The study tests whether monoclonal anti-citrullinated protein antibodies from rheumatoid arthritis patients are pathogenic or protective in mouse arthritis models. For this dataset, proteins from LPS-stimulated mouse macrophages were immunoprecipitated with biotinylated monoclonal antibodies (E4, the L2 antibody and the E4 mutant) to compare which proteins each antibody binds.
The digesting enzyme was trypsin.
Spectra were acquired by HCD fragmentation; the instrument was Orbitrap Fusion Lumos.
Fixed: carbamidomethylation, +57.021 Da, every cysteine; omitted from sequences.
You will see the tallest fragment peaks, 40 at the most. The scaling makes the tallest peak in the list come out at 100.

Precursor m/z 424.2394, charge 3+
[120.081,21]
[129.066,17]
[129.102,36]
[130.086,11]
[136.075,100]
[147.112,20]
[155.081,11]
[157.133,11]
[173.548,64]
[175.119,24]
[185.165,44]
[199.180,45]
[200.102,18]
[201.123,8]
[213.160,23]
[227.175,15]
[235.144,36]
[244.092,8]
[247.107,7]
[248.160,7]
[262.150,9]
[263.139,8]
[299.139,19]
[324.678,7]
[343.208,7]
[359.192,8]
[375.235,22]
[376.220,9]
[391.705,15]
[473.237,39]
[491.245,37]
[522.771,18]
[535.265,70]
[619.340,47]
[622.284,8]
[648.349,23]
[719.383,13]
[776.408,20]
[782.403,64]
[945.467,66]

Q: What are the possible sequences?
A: ILVYYKDQTK 99%

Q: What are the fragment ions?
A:
129.102 → y1-18
130.086 → y1-17
136.075 → immonium Y
147.112 → y1
185.165 → internal LV-28
199.180 → a2
213.160 → internal LV
227.175 → b2
235.144 → internal VY-28
244.092 → internal DQ
248.160 → y2
263.139 → internal VY
359.192 → y3-17
376.220 → y3
391.705 → y6^2+
473.237 → y7^2+
491.245 → y4
522.771 → y8^2+
619.340 → y5
782.403 → y6
945.467 → y7

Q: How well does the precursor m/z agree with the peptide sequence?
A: That is an error of -0.4 ppm, since the calculated m/z is 424.2396.